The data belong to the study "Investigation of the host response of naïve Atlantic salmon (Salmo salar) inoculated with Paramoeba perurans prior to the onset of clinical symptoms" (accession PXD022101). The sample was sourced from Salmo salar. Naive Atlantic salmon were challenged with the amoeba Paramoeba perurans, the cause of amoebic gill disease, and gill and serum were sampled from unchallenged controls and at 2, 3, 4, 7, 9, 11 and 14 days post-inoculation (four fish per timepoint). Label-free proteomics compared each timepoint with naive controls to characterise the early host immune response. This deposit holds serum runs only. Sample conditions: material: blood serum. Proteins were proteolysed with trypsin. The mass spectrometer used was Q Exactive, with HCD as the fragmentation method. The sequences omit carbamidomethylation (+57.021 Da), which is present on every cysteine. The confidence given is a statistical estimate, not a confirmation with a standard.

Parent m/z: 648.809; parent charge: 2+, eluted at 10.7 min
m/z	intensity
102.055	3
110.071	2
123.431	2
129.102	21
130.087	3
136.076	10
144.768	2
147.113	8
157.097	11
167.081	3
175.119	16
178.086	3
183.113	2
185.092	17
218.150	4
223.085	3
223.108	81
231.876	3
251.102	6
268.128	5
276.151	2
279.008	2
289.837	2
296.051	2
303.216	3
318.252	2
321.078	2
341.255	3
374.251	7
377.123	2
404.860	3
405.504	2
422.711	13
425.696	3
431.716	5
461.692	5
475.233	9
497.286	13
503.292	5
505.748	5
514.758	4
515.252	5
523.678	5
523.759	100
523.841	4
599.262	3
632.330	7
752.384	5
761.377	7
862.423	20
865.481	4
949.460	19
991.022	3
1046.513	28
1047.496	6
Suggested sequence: SYPSTEEEAKR, 99%
Mods: none
Chemical formula: C54H85N15O22
Monoisotopic mass: 1295.5994 Da
Intensity explained: 73%
Backbone bonds with an ion: 9 of 10
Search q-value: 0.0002
Fragment matches: 175.119 [y1]; 303.216 [y2]; 374.251 [y3]; 503.292 [y4]; 632.330 [y5]; 761.377 [y6]; 862.423 [y7]; 431.716 [y7 2+]; 949.460 [y8]; 475.233 [y8 2+]; 1046.513 [y9]; 523.759 [y9 2+]; 251.102 [b2]; 422.711 [y7-H2O 2+]; 514.758 [y9-H2O 2+]; 515.252 [y9-NH3 2+]; 223.108 [a2]; 157.097 [int PS-CO]; 167.081 [int PS-H2O]; 185.092 [int PS]; 102.055 [Imm-E]; 136.076 [Imm-Y]